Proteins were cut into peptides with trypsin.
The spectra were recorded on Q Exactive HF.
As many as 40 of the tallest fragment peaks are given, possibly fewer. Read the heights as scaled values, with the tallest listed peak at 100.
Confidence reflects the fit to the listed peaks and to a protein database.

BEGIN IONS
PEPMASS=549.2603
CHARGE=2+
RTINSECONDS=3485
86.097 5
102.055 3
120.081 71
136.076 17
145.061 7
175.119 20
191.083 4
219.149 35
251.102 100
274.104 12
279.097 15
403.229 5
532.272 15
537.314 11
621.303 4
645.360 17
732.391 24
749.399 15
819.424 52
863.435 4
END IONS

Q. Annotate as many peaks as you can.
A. 251.102 -> a2, 819.424 -> y7, 732.391 -> y6, 175.119 -> y1, 645.360 -> y5, 136.076 -> imm Y, 532.272 -> y4, 279.097 -> b2, 86.097 -> imm L/I, 403.229 -> y3, 102.055 -> imm E

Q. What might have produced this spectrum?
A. DYSSLEIDR
Estimated confidence: confident

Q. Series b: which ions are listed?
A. b2.

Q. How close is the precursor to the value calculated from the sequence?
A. Calculated m/z: 549.2591; error: +2.2 ppm.

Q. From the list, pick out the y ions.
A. y1, y3, y4, y5, y6 and y7.